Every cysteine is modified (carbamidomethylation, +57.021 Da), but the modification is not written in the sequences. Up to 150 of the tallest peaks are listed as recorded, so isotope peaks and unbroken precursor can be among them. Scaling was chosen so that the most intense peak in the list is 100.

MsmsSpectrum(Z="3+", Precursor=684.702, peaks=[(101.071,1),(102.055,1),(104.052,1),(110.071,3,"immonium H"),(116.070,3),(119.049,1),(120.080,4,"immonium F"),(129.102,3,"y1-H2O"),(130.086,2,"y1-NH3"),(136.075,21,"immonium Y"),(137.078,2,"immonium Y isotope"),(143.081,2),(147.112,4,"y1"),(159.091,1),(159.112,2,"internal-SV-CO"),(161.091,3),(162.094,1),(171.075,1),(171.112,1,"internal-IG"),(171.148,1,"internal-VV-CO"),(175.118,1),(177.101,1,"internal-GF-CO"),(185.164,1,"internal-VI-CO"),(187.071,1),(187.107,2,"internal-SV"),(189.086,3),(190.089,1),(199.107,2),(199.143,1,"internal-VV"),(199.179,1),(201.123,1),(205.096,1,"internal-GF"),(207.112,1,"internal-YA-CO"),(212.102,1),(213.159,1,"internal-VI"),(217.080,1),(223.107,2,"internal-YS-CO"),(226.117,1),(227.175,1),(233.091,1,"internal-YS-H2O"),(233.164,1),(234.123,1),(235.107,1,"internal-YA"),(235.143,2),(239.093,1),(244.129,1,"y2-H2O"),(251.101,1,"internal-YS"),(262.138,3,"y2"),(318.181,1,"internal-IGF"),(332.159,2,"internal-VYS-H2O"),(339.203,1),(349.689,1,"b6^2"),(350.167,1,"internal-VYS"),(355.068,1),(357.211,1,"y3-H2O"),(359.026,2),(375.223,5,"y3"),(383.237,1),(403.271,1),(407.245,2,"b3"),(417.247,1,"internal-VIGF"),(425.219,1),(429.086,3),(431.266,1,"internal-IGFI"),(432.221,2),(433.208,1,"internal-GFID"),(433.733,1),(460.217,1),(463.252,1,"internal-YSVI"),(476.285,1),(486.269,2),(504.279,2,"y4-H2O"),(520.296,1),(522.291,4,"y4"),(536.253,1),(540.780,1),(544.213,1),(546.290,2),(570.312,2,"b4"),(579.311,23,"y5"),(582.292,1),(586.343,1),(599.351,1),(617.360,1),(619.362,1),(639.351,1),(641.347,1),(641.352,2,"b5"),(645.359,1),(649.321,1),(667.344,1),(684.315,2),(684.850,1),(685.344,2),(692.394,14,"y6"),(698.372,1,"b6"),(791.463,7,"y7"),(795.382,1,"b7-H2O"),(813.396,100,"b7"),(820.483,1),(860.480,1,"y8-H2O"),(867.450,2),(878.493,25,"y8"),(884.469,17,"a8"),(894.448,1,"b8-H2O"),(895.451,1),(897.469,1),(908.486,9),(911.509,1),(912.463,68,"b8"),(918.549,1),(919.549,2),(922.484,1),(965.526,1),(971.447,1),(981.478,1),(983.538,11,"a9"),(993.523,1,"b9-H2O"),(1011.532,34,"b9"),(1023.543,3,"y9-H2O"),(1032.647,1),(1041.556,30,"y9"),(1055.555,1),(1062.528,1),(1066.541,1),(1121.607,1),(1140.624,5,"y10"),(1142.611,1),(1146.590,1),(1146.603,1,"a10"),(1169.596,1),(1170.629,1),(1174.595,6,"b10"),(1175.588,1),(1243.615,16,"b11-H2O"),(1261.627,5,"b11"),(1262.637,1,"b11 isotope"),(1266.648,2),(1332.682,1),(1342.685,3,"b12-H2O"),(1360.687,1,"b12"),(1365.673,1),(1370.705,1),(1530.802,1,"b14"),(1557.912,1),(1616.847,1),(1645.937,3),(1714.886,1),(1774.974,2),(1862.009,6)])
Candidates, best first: {"IRHYAGDVVYSVIGFIDK": "99%"}
Calculated monoisotopic mass: 2051.0840 Da
Intensity explained: 82%
From protein: Unconventional myosin-Id (MYO1D, O94832)
Species: Homo sapiens

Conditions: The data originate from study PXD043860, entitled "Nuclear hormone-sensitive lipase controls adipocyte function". Sample species: Homo sapiens. Proteolysis: trypsin. Acquisition instrument: Q Exactive. Charge deconvolution was applied to those fragments whose charge was readable.